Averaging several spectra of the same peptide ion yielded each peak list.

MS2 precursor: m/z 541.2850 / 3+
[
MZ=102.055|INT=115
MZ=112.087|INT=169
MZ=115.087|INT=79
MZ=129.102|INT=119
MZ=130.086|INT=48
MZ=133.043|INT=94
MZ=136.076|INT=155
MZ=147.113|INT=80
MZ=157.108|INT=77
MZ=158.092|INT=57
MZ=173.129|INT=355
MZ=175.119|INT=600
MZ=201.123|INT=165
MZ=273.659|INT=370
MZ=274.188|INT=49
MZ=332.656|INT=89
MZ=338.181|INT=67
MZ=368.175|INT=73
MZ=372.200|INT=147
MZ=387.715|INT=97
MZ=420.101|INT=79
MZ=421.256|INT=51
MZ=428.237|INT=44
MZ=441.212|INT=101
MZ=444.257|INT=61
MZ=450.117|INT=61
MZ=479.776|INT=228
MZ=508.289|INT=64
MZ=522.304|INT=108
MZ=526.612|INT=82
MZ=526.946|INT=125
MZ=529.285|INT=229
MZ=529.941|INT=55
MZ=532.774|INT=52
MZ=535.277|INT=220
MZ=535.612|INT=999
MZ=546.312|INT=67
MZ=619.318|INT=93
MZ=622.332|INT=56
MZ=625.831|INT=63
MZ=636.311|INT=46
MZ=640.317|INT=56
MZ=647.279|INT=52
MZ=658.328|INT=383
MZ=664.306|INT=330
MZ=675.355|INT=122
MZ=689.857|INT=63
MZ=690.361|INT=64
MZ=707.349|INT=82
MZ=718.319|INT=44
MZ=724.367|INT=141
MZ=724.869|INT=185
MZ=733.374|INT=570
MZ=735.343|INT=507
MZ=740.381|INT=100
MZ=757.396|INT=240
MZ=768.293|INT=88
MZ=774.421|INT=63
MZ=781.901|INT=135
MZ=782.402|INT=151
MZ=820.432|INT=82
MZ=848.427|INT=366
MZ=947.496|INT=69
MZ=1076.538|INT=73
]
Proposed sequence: RSQYEALVETNRR
Match confidence: 99%
Modifications: none
Formula: C67H112N24O23
Intensity explained: 73%
Cleavages seen: 9 of 12
Fragment ions: 102.06 (imm E), 112.09 (imm R-NH3), 136.08 (imm Y), 157.11 (y1-H2O), 158.09 (y1-NH3), 175.12 (y1), 273.66 (y4++), 332.66 (b5++), 338.18 (y5++), 368.18 (b6++), 372.20 (b3), 387.72 (y6++), 428.24 (y3-NH3), 444.26 (y7++), 479.78 (y8++), 529.29 (y4-NH3), 535.61 (parent-NH3+++), 546.31 (y4), 625.83 (y10++), 636.31 (a5), 647.28 (b5-NH3), 658.33 (y5-NH3), 664.31 (b5), 675.36 (y5), 689.86 (y11++), 690.36 (y11++ 13C), 707.35 (a6), 718.32 (b6-NH3), 724.37 (b12++), 724.87 (b12++ 13C), 733.37 (y12++), 735.34 (b6), 757.40 (y6-NH3), 774.42 (y6), 820.43 (a7), 848.43 (b7), 947.50 (b8), 1076.54 (b9)

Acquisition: The sample was taken from Homo sapiens. Fragmentation used: HCD.